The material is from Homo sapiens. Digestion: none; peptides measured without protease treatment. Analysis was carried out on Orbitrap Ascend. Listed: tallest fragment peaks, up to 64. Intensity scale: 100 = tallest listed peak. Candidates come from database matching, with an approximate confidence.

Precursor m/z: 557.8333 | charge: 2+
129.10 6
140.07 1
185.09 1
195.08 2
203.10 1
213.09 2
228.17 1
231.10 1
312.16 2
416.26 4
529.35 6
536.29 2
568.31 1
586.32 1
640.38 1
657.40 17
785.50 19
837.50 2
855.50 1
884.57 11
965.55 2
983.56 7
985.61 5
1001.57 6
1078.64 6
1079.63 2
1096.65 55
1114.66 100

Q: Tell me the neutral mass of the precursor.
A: Applying (m/z − 1.00728) × 2 yields 1113.652 Da.

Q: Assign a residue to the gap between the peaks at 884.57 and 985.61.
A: The distance between the peaks is 101.04, which fits the residue mass of threonine (T), 101.05.

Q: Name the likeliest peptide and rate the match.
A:
1. ETVKQIRQI (almost certain, 99%)

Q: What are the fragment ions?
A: a2+ (203.10) | b2-H2O+ (213.09) | b2+ (231.10) | b3-H2O+ (312.16) | y3+ (416.26) | y4+ (529.35) | b5-H2O+ (568.31) | b5+ (586.32) | y5-NH3+ (640.38) | y5+ (657.40) | y6+ (785.50) | b7-H2O+ (837.50) | b7+ (855.50) | y7+ (884.57) | b8-H2O+ (965.55) | b8+ (983.56) | y8+ (985.61) | precursor+ (1114.66)